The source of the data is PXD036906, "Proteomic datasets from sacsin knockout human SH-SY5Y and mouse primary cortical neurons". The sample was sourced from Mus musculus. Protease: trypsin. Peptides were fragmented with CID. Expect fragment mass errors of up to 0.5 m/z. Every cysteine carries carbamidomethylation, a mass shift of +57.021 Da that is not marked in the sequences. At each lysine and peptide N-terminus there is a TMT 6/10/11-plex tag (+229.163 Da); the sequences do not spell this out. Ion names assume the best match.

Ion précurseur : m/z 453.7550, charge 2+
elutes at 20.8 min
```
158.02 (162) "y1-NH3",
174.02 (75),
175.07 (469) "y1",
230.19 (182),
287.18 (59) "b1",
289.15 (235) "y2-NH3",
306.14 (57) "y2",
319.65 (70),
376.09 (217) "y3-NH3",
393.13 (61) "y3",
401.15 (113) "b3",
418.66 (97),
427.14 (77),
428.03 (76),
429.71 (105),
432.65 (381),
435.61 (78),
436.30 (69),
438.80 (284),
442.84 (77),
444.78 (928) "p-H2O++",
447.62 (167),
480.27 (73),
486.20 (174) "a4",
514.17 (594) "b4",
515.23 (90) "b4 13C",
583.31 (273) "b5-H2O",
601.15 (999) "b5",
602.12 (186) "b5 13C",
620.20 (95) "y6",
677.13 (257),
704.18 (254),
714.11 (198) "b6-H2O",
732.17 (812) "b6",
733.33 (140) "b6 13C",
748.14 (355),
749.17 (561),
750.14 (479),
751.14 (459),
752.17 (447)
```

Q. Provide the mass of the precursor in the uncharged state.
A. Neutral mass = 2 × (m/z − 1.00728) = 905.495 Da.

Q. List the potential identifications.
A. GGGISMR (very strong)